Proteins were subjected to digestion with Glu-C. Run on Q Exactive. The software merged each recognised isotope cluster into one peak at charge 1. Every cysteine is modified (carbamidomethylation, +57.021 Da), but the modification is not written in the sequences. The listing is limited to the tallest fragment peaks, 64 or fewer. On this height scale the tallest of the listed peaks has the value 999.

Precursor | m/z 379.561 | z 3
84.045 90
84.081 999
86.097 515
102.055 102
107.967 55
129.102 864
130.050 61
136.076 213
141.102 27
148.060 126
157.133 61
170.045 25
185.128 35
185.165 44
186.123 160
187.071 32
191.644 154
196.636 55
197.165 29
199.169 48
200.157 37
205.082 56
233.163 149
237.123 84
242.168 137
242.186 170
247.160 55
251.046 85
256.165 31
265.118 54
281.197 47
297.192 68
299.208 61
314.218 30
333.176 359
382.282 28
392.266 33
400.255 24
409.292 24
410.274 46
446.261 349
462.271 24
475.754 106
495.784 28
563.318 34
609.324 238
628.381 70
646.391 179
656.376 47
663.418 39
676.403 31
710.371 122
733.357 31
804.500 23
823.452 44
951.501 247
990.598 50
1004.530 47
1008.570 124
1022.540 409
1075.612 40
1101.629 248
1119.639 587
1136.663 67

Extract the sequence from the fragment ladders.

The neutral mass of the precursor (m/z 379.561, 3+) is 1135.661 Da.

For the y series, read from the C-terminus and start from water plus a proton (19.018):
y1 148.060: +129.042 = E
y2 205.082: +57.022 = G
y3 333.176: +128.094 = K
y4 446.261: +113.085 = L/I
y5 609.324: +163.063 = Y
y6 710.371: +101.047 = T
y7 823.452: +113.081 = L/I
y9 1008.570: +185.118 = tentatively G + K, order unknown
Last y -> MH+ (whole peptide): 128.10 = K

Beginning at a proton (1.007), read the b ions from the N-terminus:
b2 186.123: +185.116 = tentatively G + K, order unknown
b3 314.218: +128.095 = K
b? 804.500: +490.282 = a gap (residues unknown)
What is left from the last b ion to MH+ less water: 314.16 = tentatively K + W, or Q + W, order unknown

b 186.123 plus y 1008.570 differs from the neutral mass plus two protons by 57.02 = G

matched_peptide = KGKITYLKGE; calculated_mass = 1135.660 Da. These steps cannot tell L from I.

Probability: 99%
Ion assignments:
148.060: y1
205.082: y2
333.176: y3
446.261: y4
609.324: y5
710.371: y6
823.452: y7
1008.570: y9
186.123: b2
314.218: b3
804.500: b7
130.050: y1-H2O
187.071: y2-H2O
495.784: y9-H2O 2+
297.192: b3-NH3
409.292: b4-H2O
410.274: b4-NH3
256.165: b5-NH3 2+
1136.663: p
299.208: int. GKI
400.255: int. GKIT
462.271: int. YLKG
84.045: imm E-H2O
84.081: imm K-NH3
86.097: imm L/I
102.055: imm E
136.076: imm Y